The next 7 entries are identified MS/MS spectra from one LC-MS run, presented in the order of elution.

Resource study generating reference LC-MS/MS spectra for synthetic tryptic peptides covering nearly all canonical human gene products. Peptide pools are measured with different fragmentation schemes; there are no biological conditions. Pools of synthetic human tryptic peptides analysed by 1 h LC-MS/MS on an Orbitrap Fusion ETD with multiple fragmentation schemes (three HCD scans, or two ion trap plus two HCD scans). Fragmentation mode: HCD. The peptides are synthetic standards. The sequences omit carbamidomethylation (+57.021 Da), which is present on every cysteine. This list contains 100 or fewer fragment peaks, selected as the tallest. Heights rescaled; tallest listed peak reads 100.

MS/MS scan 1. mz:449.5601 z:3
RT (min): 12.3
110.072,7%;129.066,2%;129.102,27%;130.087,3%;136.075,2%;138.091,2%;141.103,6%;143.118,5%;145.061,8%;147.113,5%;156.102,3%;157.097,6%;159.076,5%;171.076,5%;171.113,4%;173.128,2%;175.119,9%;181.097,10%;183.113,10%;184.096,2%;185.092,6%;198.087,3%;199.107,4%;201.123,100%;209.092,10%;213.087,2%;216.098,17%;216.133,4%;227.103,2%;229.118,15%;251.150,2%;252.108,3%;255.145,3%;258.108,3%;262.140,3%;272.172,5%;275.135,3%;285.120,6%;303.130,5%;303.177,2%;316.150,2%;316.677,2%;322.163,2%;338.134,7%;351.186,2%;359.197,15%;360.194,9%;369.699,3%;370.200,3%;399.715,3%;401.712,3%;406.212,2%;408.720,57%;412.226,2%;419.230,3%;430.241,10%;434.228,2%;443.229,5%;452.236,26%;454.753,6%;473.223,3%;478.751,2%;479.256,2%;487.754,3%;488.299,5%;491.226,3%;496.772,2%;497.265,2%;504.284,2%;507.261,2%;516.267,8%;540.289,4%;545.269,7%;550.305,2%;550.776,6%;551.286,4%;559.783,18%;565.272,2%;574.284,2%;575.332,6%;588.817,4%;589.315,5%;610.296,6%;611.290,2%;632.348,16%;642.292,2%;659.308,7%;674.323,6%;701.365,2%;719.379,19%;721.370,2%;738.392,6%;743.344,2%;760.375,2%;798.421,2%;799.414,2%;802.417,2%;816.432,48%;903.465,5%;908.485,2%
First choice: DLSGASPSGSGKQR
ID confidence: 99%
Runners-up: none close
PTMs: none | Precursor mass error: -0.1 ppm | Backbone bonds with an ion: 11 of 13 | Stretches of unproven order: D1-L2, G11-K12
Interpreted peaks: 175.119 y1 | 303.177 y2 | 488.299 y4 | 575.332 y5 | 632.348 y6 | 316.677 y6^2 | 719.379 y7 | 360.194 y7^2 | 816.432 y8 | 408.720 y8^2 | 903.465 y9 | 452.236 y9^2 | 487.754 y10^2 | 516.267 y11^2 | 559.783 y12^2 | 229.118 b2 | 316.150 b3 | 701.365 y7-H2O | 351.186 y7-H2O^2 | 798.421 y8-H2O | 799.414 y8-NH3 | 399.715 y8-H2O^2 | 443.229 y9-H2O^2 | 478.751 y10-H2O^2 | 507.261 y11-H2O^2 | 550.776 y12-H2O^2 | 201.123 a2 | 129.066 GA internal | 145.061 SG internal | 157.097 SP-CO internal | 159.076 AS internal | 185.092 SP internal | 198.087 SGA-H2O internal | 216.098 SGA internal | 303.130 SGAS internal | 479.256 y10-H2O^2+i

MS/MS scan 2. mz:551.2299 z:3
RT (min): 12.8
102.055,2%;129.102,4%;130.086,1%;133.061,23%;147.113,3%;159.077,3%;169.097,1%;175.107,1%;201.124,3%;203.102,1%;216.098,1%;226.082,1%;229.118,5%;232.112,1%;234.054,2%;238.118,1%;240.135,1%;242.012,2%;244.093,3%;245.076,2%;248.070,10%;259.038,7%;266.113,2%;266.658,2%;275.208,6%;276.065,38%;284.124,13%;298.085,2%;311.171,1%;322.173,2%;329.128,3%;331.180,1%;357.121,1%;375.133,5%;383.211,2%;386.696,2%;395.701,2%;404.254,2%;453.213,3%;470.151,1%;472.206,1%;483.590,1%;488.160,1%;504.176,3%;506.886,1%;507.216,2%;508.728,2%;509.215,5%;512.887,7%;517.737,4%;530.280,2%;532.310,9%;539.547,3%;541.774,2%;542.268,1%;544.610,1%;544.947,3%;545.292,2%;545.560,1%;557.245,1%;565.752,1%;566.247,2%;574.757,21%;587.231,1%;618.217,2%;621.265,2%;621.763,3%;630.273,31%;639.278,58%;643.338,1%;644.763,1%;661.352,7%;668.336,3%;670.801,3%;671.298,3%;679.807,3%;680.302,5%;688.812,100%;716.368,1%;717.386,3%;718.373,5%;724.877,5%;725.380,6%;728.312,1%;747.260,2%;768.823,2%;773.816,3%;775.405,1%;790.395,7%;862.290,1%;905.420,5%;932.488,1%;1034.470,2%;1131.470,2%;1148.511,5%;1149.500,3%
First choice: DCVENEDEEGAEKK
ID confidence: 99%
Runners-up: none close
PTMs: only the fixed ones | Precursor mass error: -0.0 ppm | Backbone bonds with an ion: 12 of 13 | Stretches of unproven order: G10-A11
Interpreted peaks: 147.113 y1 | 275.208 y2 | 404.254 y3 | 532.310 y5 | 266.658 y5^2 | 661.352 y6 | 331.180 y6^2 | 790.395 y7 | 395.701 y7^2 | 905.420 y8 | 453.213 y8^2 | 1034.470 y9 | 517.737 y9^2 | 1148.511 y10 | 574.757 y10^2 | 639.278 y11^2 | 688.812 y12^2 | 768.823 y13^2 | 512.887 y13^3 | 276.065 b2 | 375.133 b3 | 504.176 b4 | 618.217 b5 | 747.260 b6 | 862.290 b7 | 129.102 y1-H2O | 130.086 y1-NH3 | 643.338 y6-H2O | 322.173 y6-H2O^2 | 386.696 y7-H2O^2 | 508.728 y9-H2O^2 | 1131.470 y10-NH3 | 565.752 y10-H2O^2 | 566.247 y10-NH3^2 | 630.273 y11-H2O^2 | 679.807 y12-H2O^2 | 680.302 y12-NH3^2 | 357.121 b3-H2O | 248.070 a2 | 545.560 precursor-NH3^3 | 201.124 VE-CO internal | 216.098 EN-CO internal | 226.082 EN-H2O internal | 229.118 VE internal | 244.093 EN internal | 245.076 ED internal | 472.206 VENE internal | 488.160 ENED internal | 102.055 immonium E

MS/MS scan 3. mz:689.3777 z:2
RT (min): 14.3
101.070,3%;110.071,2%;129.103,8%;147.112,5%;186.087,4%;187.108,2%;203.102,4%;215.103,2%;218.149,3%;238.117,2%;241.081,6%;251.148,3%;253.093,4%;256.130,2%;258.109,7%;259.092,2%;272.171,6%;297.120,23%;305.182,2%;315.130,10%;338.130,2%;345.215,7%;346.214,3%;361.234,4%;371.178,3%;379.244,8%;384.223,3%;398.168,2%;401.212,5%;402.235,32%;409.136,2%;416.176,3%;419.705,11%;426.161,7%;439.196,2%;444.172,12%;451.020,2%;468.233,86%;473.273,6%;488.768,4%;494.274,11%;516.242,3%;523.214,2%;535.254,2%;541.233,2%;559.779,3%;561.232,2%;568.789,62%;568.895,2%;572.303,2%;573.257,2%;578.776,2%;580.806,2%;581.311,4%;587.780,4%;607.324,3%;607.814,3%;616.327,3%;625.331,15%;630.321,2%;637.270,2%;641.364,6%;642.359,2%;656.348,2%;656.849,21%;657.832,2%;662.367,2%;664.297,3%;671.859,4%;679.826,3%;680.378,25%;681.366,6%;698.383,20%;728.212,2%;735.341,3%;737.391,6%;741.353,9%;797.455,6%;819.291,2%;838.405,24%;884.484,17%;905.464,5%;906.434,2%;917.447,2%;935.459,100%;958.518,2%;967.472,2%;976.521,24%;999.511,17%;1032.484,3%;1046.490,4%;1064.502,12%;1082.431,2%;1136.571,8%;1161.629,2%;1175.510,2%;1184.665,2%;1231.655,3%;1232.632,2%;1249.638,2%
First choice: KLHDSVGPAAPSAK
ID confidence: 99%
Runners-up: none close
PTMs: none | Precursor mass error: -0.3 ppm | Backbone bonds with an ion: 12 of 13 | Stretches of unproven order: P8-A9
Interpreted peaks: 147.112 y1 | 218.149 y2 | 305.182 y3 | 402.235 y4 | 473.273 y5 | 641.364 y7 | 698.383 y8 | 797.455 y9 | 884.484 y10 | 999.511 y11 | 1136.571 y12 | 568.789 y12^2 | 1249.638 y13 | 625.331 y13^2 | 379.244 b3 | 494.274 b4 | 581.311 b5 | 680.378 b6 | 737.391 b7 | 976.521 b10 | 488.768 b10^2 | 580.806 b12^2 | 1231.655 b13 | 616.327 b13^2 | 129.103 y1-H2O | 384.223 y4-H2O | 681.366 y8-NH3 | 559.779 y12-H2O^2 | 1232.632 y13-NH3 | 361.234 b3-H2O | 662.367 b6-H2O | 958.518 b10-H2O | 572.303 b12-NH3^2 | 607.324 b13-H2O^2 | 607.814 b13-NH3^2 | 187.108 SV internal | 238.117 APS-H2O internal | 251.148 LH internal | 253.093 HD internal | 256.130 APS internal | 439.196 HDSV internal | 110.071 immonium H

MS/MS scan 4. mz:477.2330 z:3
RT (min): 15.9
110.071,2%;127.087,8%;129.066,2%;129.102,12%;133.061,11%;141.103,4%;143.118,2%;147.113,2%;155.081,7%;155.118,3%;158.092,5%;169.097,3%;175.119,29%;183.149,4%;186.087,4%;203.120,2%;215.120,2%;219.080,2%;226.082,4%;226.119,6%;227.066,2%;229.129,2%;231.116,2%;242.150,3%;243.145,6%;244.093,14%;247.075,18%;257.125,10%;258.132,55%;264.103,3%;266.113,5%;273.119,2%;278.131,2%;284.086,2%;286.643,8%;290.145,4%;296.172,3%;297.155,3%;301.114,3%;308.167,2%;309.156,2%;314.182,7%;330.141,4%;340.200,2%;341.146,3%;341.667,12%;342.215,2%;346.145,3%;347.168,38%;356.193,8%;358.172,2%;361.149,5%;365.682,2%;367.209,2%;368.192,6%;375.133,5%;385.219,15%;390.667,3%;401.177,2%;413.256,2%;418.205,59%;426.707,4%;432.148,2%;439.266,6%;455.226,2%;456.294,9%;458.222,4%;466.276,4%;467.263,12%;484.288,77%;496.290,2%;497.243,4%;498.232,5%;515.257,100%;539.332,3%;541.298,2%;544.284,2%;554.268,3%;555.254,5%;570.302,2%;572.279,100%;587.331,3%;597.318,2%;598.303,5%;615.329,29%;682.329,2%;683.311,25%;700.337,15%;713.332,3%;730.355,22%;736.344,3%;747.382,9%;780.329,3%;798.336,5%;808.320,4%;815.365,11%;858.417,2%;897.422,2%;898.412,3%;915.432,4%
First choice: KNAAVMDQGPAGDR
ID confidence: 99%
Runners-up: none close
PTMs: none | Precursor mass error: -0.6 ppm | Backbone bonds with an ion: 12 of 13 | Stretches of unproven order: K1-N2
Interpreted peaks: 175.119 y1 | 290.145 y2 | 347.168 y3 | 418.205 y4 | 515.257 y5 | 258.132 y5^2 | 572.279 y6 | 286.643 y6^2 | 700.337 y7 | 815.365 y8 | 243.145 b2 | 314.182 b3 | 385.219 b4 | 484.288 b5 | 615.329 b6 | 308.167 b6^2 | 730.355 b7 | 365.682 b7^2 | 858.417 b8 | 915.432 b9 | 458.222 b9^2 | 158.092 y1-NH3 | 273.119 y2-NH3 | 330.141 y3-NH3 | 401.177 y4-NH3 | 497.243 y5-H2O | 498.232 y5-NH3 | 554.268 y6-H2O | 555.254 y6-NH3 | 278.131 y6-NH3^2 | 682.329 y7-H2O | 683.311 y7-NH3 | 341.667 y7-H2O^2 | 798.336 y8-NH3 | 226.119 b2-NH3 | 296.172 b3-H2O | 297.155 b3-NH3 | 367.209 b4-H2O | 368.192 b4-NH3 | 466.276 b5-H2O | 467.263 b5-NH3 | 597.318 b6-H2O | 598.303 b6-NH3 | 713.332 b7-NH3 | 897.422 b9-H2O | 898.412 b9-NH3 | 456.294 a5 | 587.331 a6 | 127.087 GP-CO internal | 129.066 AG internal | 141.103 PA-CO internal | 155.081 GP internal | 169.097 PA internal | 186.087 NA internal | 203.120 VM-CO internal | 219.080 MD-CO internal | 231.116 VM internal | 242.150 AAV internal | 244.093 DQ internal | 247.075 MD internal | 257.125 NAA internal | 301.114 DQG internal | 341.146 PAGD internal | 346.145 VMD internal | 356.193 NAAV internal | 375.133 MDQ internal

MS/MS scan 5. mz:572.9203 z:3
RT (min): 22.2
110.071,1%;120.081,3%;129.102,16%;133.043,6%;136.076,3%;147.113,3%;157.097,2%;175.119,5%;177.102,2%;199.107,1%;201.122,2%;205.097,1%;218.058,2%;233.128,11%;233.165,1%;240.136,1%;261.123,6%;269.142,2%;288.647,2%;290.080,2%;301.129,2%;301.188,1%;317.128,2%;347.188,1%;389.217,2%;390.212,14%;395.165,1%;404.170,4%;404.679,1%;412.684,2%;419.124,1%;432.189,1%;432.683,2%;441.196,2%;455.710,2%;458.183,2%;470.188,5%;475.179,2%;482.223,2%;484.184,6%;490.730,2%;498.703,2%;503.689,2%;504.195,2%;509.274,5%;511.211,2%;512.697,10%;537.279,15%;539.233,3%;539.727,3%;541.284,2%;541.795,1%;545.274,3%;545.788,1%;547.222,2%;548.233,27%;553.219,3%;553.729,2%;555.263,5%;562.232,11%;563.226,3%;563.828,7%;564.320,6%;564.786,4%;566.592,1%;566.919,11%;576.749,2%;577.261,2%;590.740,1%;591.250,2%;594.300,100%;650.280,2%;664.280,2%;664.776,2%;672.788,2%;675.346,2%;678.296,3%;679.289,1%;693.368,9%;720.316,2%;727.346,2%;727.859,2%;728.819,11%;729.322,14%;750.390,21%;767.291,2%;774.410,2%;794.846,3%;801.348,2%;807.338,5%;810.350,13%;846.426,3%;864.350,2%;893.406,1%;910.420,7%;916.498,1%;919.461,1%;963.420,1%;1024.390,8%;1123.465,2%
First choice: PYKCEECGVGFSQR
ID confidence: 99%
Runners-up: none close
PTMs: only the fixed ones | Precursor mass error: -0.3 ppm | Backbone bonds with an ion: 11 of 13 | Stretches of unproven order: C4-E5, S12-Q13
Interpreted peaks: 175.119 y1 | 390.212 y3 | 537.279 y4 | 269.142 y4^2 | 594.300 y5 | 693.368 y6 | 347.188 y6^2 | 750.390 y7 | 910.420 y8 | 455.710 y8^2 | 664.776 y11^2 | 728.819 y12^2 | 810.350 y13^2 | 261.123 b2 | 389.217 b3 | 678.296 b5 | 807.338 b6 | 404.170 b6^2 | 484.184 b7^2 | 1024.390 b8 | 512.697 b8^2 | 1123.465 b9 | 562.232 b9^2 | 590.740 b10^2 | 664.280 b11^2 | 288.647 y5-H2O^2 | 720.316 y12-NH3^2 | 801.348 y13-H2O^2 | 395.165 b6-H2O^2 | 475.179 b7-H2O^2 | 503.689 b8-H2O^2 | 553.219 b9-H2O^2 | 233.128 a2 | 566.919 precursor-H2O^3 | 129.102 GV-CO internal | 157.097 GV internal | 177.102 GF-CO internal | 205.097 GF internal | 218.058 CG internal | 290.080 CE internal | 317.128 CGV internal | 419.124 CEE internal | 547.222 KCEE internal | 120.081 immonium F | 133.043 immonium C(cam) | 136.076 immonium Y | 504.195 b8-H2O^2+i | 729.322 y12^2+i

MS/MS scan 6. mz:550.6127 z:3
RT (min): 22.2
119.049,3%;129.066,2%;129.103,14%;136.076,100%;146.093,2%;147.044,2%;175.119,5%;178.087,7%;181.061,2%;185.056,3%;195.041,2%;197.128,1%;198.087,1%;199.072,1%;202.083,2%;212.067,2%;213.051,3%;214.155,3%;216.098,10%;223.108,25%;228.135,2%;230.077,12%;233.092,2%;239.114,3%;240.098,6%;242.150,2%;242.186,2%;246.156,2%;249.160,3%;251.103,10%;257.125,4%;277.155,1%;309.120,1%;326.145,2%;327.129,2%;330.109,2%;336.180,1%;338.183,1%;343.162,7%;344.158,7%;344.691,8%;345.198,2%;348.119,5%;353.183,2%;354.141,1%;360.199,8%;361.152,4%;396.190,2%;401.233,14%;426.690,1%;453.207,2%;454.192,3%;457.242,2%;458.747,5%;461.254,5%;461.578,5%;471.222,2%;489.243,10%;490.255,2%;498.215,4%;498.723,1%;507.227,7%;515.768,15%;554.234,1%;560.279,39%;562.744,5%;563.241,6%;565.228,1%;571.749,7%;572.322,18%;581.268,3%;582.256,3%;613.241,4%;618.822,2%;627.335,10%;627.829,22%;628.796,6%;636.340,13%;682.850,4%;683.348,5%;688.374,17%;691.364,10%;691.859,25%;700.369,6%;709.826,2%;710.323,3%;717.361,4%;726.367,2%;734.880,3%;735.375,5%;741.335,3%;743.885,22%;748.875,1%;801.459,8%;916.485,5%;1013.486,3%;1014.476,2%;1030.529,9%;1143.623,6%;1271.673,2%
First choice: YSQQLNDLKAENAR
ID confidence: 99%
Runners-up: none close
PTMs: none | Precursor mass error: -0.4 ppm | Backbone bonds with an ion: 13 of 13 | Stretches of unproven order: none
Interpreted peaks: 175.119 y1 | 246.156 y2 | 360.199 y3 | 489.243 y4 | 560.279 y5 | 688.374 y6 | 344.691 y6^2 | 801.459 y7 | 401.233 y7^2 | 916.485 y8 | 458.747 y8^2 | 1030.529 y9 | 515.768 y9^2 | 1143.623 y10 | 1271.673 y11 | 636.340 y11^2 | 700.369 y12^2 | 743.885 y13^2 | 251.103 b2 | 336.180 y6-NH3^2 | 627.335 y11-H2O^2 | 627.829 y11-NH3^2 | 691.364 y12-H2O^2 | 691.859 y12-NH3^2 | 734.880 y13-H2O^2 | 735.375 y13-NH3^2 | 233.092 b2-H2O | 361.152 b3-H2O | 223.108 a2 | 198.087 SQ-H2O internal | 202.083 ND-CO internal | 214.155 QL-CO internal | 216.098 SQ internal | 228.135 LN internal | 230.077 ND internal | 242.150 QL internal | 242.186 LK internal | 257.125 QQ internal | 326.145 SQQ-H2O internal | 343.162 LND internal | 344.158 SQQ internal | 457.242 SQQL internal | 471.222 QLND internal | 136.076 immonium Y

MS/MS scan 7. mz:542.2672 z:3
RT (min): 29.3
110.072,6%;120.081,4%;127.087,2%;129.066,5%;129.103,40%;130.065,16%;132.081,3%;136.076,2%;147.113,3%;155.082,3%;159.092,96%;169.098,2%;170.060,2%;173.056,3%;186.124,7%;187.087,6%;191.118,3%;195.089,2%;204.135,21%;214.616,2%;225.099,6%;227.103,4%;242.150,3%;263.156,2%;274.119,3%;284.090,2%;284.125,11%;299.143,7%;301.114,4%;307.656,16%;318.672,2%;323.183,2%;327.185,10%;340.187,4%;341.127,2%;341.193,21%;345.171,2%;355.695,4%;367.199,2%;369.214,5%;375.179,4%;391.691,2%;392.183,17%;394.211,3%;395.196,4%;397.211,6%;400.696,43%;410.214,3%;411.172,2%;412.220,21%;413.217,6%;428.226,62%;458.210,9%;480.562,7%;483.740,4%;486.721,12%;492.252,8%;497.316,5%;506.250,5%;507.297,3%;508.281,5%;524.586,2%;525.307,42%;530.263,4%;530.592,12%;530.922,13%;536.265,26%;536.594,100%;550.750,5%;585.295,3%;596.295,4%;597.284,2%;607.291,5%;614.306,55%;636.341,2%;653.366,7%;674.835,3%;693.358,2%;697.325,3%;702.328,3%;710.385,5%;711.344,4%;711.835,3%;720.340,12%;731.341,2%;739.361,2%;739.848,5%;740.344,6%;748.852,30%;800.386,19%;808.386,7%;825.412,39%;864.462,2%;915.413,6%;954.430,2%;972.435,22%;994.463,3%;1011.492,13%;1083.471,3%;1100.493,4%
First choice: KGPEIQGDWWSHGK
ID confidence: 99%
Runners-up: none close
PTMs: none | Precursor mass error: +0.2 ppm | Backbone bonds with an ion: 12 of 13 | Stretches of unproven order: P3-E4
Interpreted peaks: 147.113 y1 | 204.135 y2 | 341.193 y3 | 428.226 y4 | 214.616 y4^2 | 614.306 y5 | 307.656 y5^2 | 800.386 y6 | 400.696 y6^2 | 915.413 y7 | 458.210 y7^2 | 972.435 y8 | 486.721 y8^2 | 1100.493 y9 | 550.750 y9^2 | 607.291 y10^2 | 720.340 y12^2 | 480.562 y12^3 | 748.852 y13^2 | 186.124 b2 | 412.220 b4 | 525.307 b5 | 263.156 b5^2 | 653.366 b6 | 327.185 b6^2 | 710.385 b7 | 355.695 b7^2 | 825.412 b8 | 1011.492 b9 | 506.250 b9^2 | 739.848 b13^2 | 129.103 y1-H2O | 323.183 y3-H2O | 410.214 y4-H2O | 596.295 y5-H2O | 597.284 y5-NH3 | 299.143 y5-NH3^2 | 391.691 y6-H2O^2 | 392.183 y6-NH3^2 | 954.430 y8-H2O | 1083.471 y9-NH3 | 740.344 y13-NH3^2 | 169.098 b2-NH3 | 394.211 b4-H2O | 395.196 b4-NH3 | 507.297 b5-H2O | 508.281 b5-NH3 | 636.341 b6-NH3 | 318.672 b6-NH3^2 | 693.358 b7-NH3 | 808.386 b8-NH3 | 994.463 b9-NH3 | 702.328 b12-H2O^2 | 536.265 precursor-H2O^3 | 536.594 precursor-NH3^3 | 127.087 GP-CO internal | 155.082 GP internal | 173.056 GD internal | 195.089 HG internal | 225.099 SH internal | 227.103 PE internal | 242.150 IQ internal | 274.119 WS internal | 284.125 GPE internal | 301.114 QGD internal | 340.187 PEI internal | 397.211 GPEI internal | 110.072 immonium H | 159.092 immonium W